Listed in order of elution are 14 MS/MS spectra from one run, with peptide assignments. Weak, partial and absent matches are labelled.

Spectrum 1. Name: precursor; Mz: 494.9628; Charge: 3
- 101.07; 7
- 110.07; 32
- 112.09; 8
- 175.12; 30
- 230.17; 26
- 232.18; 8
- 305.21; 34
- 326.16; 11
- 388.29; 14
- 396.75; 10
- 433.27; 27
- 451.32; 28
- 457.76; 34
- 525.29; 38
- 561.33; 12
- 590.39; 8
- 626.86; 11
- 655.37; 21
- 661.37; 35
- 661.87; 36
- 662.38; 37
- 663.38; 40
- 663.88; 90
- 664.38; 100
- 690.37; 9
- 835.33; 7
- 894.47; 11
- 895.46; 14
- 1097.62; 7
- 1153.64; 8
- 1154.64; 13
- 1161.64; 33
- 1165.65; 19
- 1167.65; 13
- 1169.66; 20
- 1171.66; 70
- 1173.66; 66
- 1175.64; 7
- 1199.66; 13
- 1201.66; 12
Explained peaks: y1 451.32, y4++ 396.75, b1 433.27, b2 561.33, b3 690.37, y2-NH3 590.39, a3 662.38, Q immonium 101.07, R-NH3 immonium 112.09, intact tag 305.21, a3 iso1 663.38
First choice: [TMTpro]-QQENARK[TMTpro] isolated at M+1 (55%)

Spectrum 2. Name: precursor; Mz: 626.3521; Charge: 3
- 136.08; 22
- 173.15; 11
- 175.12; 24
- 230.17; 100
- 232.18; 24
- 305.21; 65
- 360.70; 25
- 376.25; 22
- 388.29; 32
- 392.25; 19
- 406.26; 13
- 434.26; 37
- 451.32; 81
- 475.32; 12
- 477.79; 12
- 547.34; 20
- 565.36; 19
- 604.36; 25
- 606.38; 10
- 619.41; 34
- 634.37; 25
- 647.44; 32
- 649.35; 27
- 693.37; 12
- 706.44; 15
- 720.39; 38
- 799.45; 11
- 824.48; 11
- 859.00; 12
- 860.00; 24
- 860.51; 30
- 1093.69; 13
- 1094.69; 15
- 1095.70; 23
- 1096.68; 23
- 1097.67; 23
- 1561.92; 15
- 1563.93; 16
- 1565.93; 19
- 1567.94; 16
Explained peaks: y1 451.32, y2 565.36, y5 824.48, b1 434.26, b3 649.35, b4 720.39, a1 406.26, intact tag 305.21
First choice: [TMTpro]-ETNAM[Oxidation]ALSTANK[TMTpro] isolated at M+2 (90%)
Modifications: a TMTpro tag on the N-terminus, oxidation on M5 and a TMTpro tag on K12
Formula: C66[13C]14H137N17[15N]4O27S
Backbone bonds with an ion: 6 of 11
Stretches of unproven order: T2-N3, M5-L7, S8-A10

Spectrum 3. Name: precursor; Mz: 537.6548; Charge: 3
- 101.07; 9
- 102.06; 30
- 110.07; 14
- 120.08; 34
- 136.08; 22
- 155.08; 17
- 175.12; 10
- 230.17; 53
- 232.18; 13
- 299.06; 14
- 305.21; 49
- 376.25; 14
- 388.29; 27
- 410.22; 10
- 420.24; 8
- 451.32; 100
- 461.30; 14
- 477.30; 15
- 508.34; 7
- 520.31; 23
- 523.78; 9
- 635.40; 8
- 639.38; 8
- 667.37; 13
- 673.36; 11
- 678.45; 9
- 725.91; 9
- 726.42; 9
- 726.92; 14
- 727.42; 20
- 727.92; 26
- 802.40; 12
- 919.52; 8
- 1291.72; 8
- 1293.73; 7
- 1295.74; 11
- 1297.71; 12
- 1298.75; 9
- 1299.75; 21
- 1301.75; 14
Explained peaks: y1 451.32, y3 678.45, b4++ 410.22, b6++ 523.78, b3-NH3 673.36, b4-NH3 802.40, E immonium 102.06, intact tag 305.21
First choice: [TMTpro]-NRDEINLK[TMTpro] isolated at M+1 (98%)
Modifications: a TMTpro tag on the N-terminus and a TMTpro tag on K8
Formula: C57[13C]14H122N16[15N]4O21
Backbone bonds with an ion: 4 of 7
Stretches of unproven order: N1-E4

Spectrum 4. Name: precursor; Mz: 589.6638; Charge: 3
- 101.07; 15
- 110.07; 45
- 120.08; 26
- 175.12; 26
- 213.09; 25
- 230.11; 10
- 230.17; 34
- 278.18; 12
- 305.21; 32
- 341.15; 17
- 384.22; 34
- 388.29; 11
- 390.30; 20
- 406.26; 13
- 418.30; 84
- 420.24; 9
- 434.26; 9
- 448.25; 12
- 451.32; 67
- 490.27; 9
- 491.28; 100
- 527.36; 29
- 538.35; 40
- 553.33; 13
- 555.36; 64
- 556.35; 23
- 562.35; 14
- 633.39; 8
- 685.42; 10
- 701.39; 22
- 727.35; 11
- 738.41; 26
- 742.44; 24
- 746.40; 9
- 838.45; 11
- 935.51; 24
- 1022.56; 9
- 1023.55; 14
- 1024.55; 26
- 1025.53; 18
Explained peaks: y1 451.32, y2 538.35, y3 685.42, y4 742.44, b1 418.30, b2 555.36, b2++ 278.18, b4++ 384.22, b5++ 448.25, a1 390.30, a2 527.36, internal PD 213.09, internal PDQ 341.15, Q immonium 101.07, H immonium 110.07, F immonium 120.08, intact tag 305.21
First choice: [TMTpro]-LHPDQEGFSK[TMTpro] isolated at M+1 (99%)
Modifications: a TMTpro tag on the N-terminus and a TMTpro tag on K10
Formula: C67[13C]14H126N16[15N]4O23
Backbone bonds with an ion: 8 of 9
Stretches of unproven order: P3-D4

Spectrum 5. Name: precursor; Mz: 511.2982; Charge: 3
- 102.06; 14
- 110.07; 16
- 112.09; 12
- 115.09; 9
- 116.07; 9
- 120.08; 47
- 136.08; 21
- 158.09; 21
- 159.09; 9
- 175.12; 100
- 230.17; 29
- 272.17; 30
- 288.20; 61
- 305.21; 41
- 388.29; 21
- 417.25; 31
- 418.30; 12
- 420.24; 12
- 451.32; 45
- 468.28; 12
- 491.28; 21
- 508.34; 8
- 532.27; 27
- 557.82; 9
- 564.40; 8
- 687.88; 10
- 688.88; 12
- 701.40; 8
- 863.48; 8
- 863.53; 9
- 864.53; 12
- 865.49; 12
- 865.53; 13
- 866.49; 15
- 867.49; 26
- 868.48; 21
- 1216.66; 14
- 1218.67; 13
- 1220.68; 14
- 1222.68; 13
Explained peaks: y1 175.12, y2 288.20, y3 417.25, y4 532.27, b4++ 557.82, y1-NH3 158.09, E immonium 102.06, R-NH3 immonium 112.09, F immonium 120.08, intact tag 305.21
First choice: [TMTpro]-K[TMTpro]FDDEIR isolated at M+1 (98%)
Modifications: a TMTpro tag on the N-terminus and a TMTpro tag on K1
Formula: C56[13C]14H113N13[15N]4O20
Backbone bonds with an ion: 4 of 6
Organism: Arabidopsis thaliana
Stretches of unproven order: K1-D3

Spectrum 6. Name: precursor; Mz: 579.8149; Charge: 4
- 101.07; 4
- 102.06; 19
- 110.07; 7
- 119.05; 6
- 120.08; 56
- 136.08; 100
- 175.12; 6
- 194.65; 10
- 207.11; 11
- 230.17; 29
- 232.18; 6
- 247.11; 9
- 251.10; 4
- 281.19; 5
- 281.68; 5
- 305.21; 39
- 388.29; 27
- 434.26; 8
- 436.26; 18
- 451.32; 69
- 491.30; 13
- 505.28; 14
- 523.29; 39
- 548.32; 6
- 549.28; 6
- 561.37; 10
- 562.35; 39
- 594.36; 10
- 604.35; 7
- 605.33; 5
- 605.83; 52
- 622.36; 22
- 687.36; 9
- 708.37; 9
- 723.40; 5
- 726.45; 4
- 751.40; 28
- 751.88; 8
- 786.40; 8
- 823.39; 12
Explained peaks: y1 451.32, y3 726.45, b1 434.26, b2 549.28, b3++ 491.30, b4++ 548.32, b5++ 605.83, b6++ 687.36, b7++ 751.88, y2-H2O 561.37, y2-NH3 562.35, y2-NH3++ 281.68, b8-H2O++ 786.40, Q immonium 101.07, E immonium 102.06, F immonium 120.08, Y immonium 136.08, intact tag 305.21
First choice: [TMTpro]-EDK[TMTpro]NDYESFQK[TMTpro] isolated at M+1 (99%)
Modifications: a TMTpro tag on the N-terminus, a TMTpro tag on K3 and a TMTpro tag on K11
Formula: C84[13C]21H162N18[15N]6O33
Backbone bonds with an ion: 9 of 10
Stretches of unproven order: F9-Q10

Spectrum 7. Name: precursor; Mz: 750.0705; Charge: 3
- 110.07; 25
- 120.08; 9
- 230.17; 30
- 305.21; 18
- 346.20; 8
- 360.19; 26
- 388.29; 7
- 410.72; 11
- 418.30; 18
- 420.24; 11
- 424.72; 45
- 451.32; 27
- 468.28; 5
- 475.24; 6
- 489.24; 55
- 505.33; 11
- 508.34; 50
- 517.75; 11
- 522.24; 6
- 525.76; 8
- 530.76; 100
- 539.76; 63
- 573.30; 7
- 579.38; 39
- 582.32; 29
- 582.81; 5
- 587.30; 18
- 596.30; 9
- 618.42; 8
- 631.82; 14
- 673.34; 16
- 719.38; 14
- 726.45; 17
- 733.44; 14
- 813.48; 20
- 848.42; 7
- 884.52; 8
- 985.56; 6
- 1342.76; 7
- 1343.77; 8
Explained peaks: y1 451.32, y2 508.34, y3 579.38, y4 726.45, y5 813.48, y6 884.52, y7 985.56, b1 468.28, b2 582.32, b3 719.38, b3++ 360.19, b4 848.42, b4++ 424.72, b5++ 489.24, b6++ 539.76, b7++ 596.30, b8++ 631.82, b6-H2O++ 530.76, b7-H2O++ 587.30, b9-H2O++ 673.34, H immonium 110.07, F immonium 120.08, intact tag 305.21
First choice: [TMTpro]-YNHEETIATASFAGK[TMTpro] isolated at M+1 (99%)
Modifications: a TMTpro tag on the N-terminus and a TMTpro tag on K15
Formula: C88[13C]14H157N21[15N]4O31
Backbone bonds with an ion: 14 of 14
Stretches of unproven order: none

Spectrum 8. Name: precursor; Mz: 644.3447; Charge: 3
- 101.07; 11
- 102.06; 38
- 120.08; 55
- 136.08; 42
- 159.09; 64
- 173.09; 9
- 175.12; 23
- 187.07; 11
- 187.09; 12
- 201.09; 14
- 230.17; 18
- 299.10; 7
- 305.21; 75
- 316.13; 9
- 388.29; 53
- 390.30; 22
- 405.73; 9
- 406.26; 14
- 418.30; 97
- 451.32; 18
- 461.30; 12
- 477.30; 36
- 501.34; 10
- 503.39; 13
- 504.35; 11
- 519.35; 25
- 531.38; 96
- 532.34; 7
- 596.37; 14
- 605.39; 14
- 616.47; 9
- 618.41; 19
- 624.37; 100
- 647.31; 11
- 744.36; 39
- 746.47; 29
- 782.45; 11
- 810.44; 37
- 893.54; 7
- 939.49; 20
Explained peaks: y1 175.12, y6 647.31, y7 744.36, b1 418.30, b2 519.35, b3 618.41, b4 746.47, b5 893.54, b2-H2O 501.34, a1 390.30, Q immonium 101.07, E immonium 102.06, F immonium 120.08, Y immonium 136.08, intact tag 305.21
First choice: [TMTpro]-LTVQFYEPSAAQDR isolated at M+2 (99%)
Modifications: a TMTpro tag on the N-terminus
Formula: C80[13C]7H134N20[15N]2O27
Backbone bonds with an ion: 8 of 13
Stretches of unproven order: Y6-E7, S9-D13

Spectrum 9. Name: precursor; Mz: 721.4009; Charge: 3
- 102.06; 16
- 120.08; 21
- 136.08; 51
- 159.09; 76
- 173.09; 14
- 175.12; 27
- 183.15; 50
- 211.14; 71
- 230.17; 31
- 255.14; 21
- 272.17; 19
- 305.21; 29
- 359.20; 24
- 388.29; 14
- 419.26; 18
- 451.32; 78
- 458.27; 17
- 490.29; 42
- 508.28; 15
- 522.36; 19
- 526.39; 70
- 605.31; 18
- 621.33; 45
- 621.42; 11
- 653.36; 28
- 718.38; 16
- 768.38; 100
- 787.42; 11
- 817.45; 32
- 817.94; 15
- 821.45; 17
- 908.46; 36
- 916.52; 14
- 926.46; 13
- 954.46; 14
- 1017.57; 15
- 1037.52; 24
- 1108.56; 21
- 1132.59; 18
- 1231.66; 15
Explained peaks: y1 451.32, E immonium 102.06, F immonium 120.08, intact tag 305.21
First choice: [TMTpro]-VFASNTEEVIADEK[TMTpro] isolated at M+2 (40%); or [TMTpro]-LWQIDGQTM[Oxidation]FVAK[TMTpro] isolated at M+1 (10%)

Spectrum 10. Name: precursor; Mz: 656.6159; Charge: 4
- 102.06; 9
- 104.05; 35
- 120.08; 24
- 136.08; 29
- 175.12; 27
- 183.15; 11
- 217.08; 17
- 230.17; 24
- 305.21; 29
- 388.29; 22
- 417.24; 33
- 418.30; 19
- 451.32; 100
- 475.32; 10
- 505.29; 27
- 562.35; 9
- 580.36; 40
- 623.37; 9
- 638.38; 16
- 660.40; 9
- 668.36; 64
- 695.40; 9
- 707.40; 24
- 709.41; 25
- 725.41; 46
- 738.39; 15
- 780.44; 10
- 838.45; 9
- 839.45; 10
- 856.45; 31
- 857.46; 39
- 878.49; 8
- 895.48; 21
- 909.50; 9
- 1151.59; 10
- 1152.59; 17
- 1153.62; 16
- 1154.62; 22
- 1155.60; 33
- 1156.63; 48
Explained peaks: y1 451.32, y3 623.37, y4 738.39, b2 505.29, b3 668.36, b5 878.49, internal FDK[TMTpro] 695.40, E immonium 102.06, F immonium 120.08, Y immonium 136.08, intact tag 305.21
First choice: [TMTpro]-AEYPIFDK[TMTpro]VDVN[Deamidated]GDK[TMTpro] (90%)
Modifications: a TMTpro tag on the N-terminus, a TMTpro tag on K8, deamidation on N12 and a TMTpro tag on K15
Formula: C101[13C]21H190N20[15N]6O36
Backbone bonds with an ion: 6 of 14
Stretches of unproven order: A1-E2, P4-I5, F6-V11, G13-D14

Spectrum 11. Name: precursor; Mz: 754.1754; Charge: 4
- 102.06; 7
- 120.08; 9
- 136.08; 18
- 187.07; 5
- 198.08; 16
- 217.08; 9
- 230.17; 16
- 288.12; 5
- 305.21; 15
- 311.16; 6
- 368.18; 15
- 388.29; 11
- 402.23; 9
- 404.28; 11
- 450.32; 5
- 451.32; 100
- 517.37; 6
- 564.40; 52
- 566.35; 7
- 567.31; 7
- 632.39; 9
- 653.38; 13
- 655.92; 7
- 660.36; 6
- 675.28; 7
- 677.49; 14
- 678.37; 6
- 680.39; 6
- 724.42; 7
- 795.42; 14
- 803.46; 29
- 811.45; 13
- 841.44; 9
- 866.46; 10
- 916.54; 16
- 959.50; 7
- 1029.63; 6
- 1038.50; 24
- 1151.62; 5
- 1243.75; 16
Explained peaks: y1 451.32, y2 564.40, y3 677.49, b1 404.28, b2 517.37, b3 632.39, b5 803.46, b6 916.54, b7 1029.63, b15-H2O++ 959.50, internal SE 217.08, internal SEA 288.12, E immonium 102.06, intact tag 305.21
First choice: [TMTpro]-VLDNGLLVDPHDQQSISEALLK[TMTpro] isolated at M+1 (65%); or [TMTpro]-VLDNGLLVDPHDQQ[Deamidated]SISEALLK[TMTpro] (10%); or [TMTpro]-VLDNGLLVDPHDQ[Deamidated]QSISEALLK[TMTpro] (10%)
Organism: Arabidopsis thaliana

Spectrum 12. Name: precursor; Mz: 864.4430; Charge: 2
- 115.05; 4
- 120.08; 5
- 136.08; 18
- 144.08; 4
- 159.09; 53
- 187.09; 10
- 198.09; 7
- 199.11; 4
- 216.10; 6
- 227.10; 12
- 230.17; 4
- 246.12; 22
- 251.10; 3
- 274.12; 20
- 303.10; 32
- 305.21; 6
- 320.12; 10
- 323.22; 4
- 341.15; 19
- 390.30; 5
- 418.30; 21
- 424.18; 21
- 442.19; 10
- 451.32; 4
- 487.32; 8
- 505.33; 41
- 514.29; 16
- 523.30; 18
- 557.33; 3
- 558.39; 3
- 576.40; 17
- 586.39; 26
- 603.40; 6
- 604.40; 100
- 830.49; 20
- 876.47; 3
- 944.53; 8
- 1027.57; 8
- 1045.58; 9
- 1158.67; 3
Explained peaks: y2 320.12, b1 418.30, b2 505.33, b3 604.40, b5 830.49, b6 944.53, b7 1045.58, b8 1158.67, b2-H2O 487.32, b3-H2O 586.39, b7-H2O 1027.57, a1 390.30, a3 576.40, internal NT-H2O 198.09, internal PE-CO 199.11, internal NT 216.10, internal PE 227.10, internal SW-CO 246.12, internal YS 251.10, internal SW 274.12, internal PEN 341.15, internal PENT 442.19, Y immonium 136.08, W immonium 159.09, intact tag 305.21
First choice: [TMTpro]-LSVPENTLYSWD (99%)
Modifications: a TMTpro tag on the N-terminus
Formula: C73[13C]7H119N15[15N]2O25
Backbone bonds with an ion: 8 of 11
Stretches of unproven order: P4-E5, Y9-S10, W11-D12

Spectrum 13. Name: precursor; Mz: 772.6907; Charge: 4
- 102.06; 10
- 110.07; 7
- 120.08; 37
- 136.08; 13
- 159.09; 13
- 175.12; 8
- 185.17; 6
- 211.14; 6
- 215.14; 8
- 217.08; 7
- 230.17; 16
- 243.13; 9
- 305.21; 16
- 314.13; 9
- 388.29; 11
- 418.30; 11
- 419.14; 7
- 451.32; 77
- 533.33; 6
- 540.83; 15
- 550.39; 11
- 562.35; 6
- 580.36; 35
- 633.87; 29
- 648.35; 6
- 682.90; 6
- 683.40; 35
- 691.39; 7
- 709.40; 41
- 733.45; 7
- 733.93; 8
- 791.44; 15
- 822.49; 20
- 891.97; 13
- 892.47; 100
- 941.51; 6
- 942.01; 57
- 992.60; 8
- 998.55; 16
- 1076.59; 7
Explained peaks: y1 451.32, y2 580.36, y3 709.40, y4 822.49, y6 992.60, b1 418.30, b2 533.33, b3 648.35, b4++ 540.83, b5++ 633.87, b6++ 683.40, b7++ 733.93, b8++ 791.44, b10++ 892.47, b11++ 942.01, b12++ 998.55, b14++ 1076.59, y2-H2O 562.35, y3-H2O 691.39, internal LE-CO 215.14, internal TD 217.08, internal LE 243.13, internal TDSD 419.14, E immonium 102.06, W immonium 159.09, intact tag 305.21
First choice: [TMTpro]-IDDK[TMTpro]WVTDSDVIVGILEEK[TMTpro] isolated at M+1 (99%)
Modifications: a TMTpro tag on the N-terminus, a TMTpro tag on K4 and a TMTpro tag on K19
Formula: C121[13C]21H231N25[15N]6O43
Backbone bonds with an ion: 17 of 18
Organism: Arabidopsis thaliana
Stretches of unproven order: S9-D10

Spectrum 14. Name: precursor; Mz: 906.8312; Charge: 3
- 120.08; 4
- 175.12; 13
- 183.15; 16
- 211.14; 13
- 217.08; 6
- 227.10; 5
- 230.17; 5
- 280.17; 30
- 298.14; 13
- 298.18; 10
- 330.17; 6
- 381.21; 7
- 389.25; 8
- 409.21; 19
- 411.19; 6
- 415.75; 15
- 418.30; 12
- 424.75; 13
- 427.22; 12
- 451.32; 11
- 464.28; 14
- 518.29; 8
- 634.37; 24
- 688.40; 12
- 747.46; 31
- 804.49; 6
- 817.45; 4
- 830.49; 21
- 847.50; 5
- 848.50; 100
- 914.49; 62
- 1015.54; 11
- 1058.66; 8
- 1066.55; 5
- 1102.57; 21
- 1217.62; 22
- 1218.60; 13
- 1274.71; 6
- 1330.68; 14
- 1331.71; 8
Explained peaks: y1 175.12, y3 389.25, y4 518.29, y6 688.40, y7 817.45, y8 914.49, y9 1015.54, y10 1102.57, y12 1330.68, b1 418.30, b3 634.37, b4 747.46, b5 848.50, b9 1274.71, b5-H2O 830.49, internal PL-CO 183.15, internal PL 211.14, internal SE 217.08, internal PE 227.10, internal PLS-H2O 280.17, internal PEA 298.14, internal PLS 298.18, internal SEI 330.17, internal PLSE 427.22
First choice: [TMTpro]-LSEITPLSELLDSTPEAVETLR isolated at M+1 (99%)
Modifications: a TMTpro tag on the N-terminus
Formula: C113[13C]7H202N26[15N]2O42
Backbone bonds with an ion: 14 of 21
Organism: Arabidopsis thaliana
Stretches of unproven order: S2-E3, P6-E9, L11-D12, A17-V18, T20-L21

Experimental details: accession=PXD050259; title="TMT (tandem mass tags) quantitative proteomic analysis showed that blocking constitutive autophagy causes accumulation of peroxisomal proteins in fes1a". Species of origin: Arabidopsis thaliana. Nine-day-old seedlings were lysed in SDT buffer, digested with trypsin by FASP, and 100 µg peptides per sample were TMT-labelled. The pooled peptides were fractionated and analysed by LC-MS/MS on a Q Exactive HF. Peptides were generated by digestion with trypsin. Instrument used: Q Exactive HF. Fragmentation used: HCD.